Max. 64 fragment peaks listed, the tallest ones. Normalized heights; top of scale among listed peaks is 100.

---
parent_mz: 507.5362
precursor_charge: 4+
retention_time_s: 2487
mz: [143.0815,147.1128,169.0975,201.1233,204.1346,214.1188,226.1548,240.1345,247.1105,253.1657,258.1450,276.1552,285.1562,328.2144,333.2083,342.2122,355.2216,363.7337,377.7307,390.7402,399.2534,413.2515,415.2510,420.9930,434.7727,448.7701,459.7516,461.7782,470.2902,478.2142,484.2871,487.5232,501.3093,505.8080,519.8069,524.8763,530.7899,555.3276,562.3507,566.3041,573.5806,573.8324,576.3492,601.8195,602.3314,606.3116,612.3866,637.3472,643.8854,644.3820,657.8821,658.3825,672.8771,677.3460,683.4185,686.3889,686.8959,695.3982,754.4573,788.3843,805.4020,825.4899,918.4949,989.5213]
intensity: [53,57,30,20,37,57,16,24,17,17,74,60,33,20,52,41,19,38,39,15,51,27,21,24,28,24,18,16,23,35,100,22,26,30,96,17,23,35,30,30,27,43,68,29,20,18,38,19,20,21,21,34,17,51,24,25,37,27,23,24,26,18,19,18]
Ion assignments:
y1 147.11
y2 276.16
y4 478.21
y5 606.31
y6 677.35
y7 805.40
y8 918.49
y8 2+ 459.75
y9 989.52
y10 2+ 530.79
y11 2+ 566.30
y12 2+ 601.82
y13 2+ 637.35
b4 484.29
b5 612.39
b6 683.42
b6 2+ 342.21
b7 754.46
b7 2+ 377.73
b8 825.49
b8 2+ 413.25
b9 2+ 448.77
b11 2+ 519.81
b12 2+ 555.33
y2-H2O 258.15
y7-NH3 788.38
b2-NH3 253.17
b6-H2O 2+ 333.21
internal AA 143.08
internal AAA 214.12
internal AAAA 285.16
Peptide: LRVDKAAAAAAALQAKSDEK (confident)
PTMs: none
Formula: C86H151N27O29
Theoretical neutral mass: 2026.1171 Da
Mass error: -0.7 ppm
Explained intensity: 57%
Bonds covered: 15 of 19
Organism: Homo sapiens
Measured neutral mass: 2026.116 Da
Order taken from the database: L1-D4, S17-D18

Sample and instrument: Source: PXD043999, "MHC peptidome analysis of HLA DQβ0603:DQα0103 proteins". The biological source of the sample is Homo sapiens. Recorded for this sample: material: EBV-transformed B cell line, HLA-DQ peptidome. The experiment did not involve protease digestion of the sample. Spectra were recorded on Q Exactive using HCD fragmentation.